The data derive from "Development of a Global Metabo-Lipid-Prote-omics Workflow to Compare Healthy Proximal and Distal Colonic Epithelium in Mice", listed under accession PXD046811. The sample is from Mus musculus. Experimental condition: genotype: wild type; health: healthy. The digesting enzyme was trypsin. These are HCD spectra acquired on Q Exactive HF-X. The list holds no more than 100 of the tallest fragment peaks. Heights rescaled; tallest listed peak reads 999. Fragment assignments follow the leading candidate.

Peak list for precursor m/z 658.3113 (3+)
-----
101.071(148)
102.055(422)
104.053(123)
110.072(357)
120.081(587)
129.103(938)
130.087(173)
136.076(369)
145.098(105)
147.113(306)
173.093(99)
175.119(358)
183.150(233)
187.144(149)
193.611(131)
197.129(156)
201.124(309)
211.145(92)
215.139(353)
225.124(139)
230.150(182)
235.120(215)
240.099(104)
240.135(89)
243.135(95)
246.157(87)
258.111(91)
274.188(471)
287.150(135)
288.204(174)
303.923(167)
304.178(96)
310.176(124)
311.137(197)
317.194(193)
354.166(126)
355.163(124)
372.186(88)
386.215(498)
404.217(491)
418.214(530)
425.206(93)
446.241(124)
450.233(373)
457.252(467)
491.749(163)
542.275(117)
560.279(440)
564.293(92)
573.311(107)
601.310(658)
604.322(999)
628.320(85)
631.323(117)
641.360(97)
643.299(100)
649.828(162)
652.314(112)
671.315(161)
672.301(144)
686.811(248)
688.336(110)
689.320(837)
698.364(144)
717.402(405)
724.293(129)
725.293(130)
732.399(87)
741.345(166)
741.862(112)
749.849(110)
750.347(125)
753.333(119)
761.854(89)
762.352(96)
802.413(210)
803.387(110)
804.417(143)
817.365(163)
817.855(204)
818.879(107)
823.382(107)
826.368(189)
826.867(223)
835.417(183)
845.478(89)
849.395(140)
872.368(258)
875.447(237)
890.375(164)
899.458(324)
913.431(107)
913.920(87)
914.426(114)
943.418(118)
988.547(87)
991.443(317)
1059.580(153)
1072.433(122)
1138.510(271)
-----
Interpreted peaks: 102.055 immonium E | 110.072 immonium H | 120.081 immonium F | 129.103 y1-H2O | 130.087 y1-NH3 | 136.076 immonium Y | 147.113 y1 | 287.150 b2-NH3 | 304.178 b2 | 310.176 y2 | 418.214 b7++ | 457.252 y3 | 491.749 b8++ | 542.275 b9++ | 601.310 b5 | 643.299 b11++ | 652.314 precursor-H2O+++ | 671.315 y6-NH3 | 686.811 y12++ | 688.336 y6 | 698.364 b6 | 749.849 b14-H2O++ | 750.347 b14-H2O++ M+1 | 823.382 b15-H2O++ | 826.368 y15-H2O++ | 826.867 y15-NH3++ | 835.417 b7 | 872.368 y8-H2O | 890.375 y8 | 913.431 y16++ | 913.920 b16++ | 914.426 b16++ M+1 | 991.443 y9 | 1138.510 y10
Best match: FRPAEPHFTSDGSSFYK - confident, 99%
Modifications: none; Calculated monoisotopic mass: 1971.9115 Da; Bonds covered: 11 of 16; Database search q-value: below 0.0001; Residues the ladder does not order: P3-E5, S10-D11, G12-S14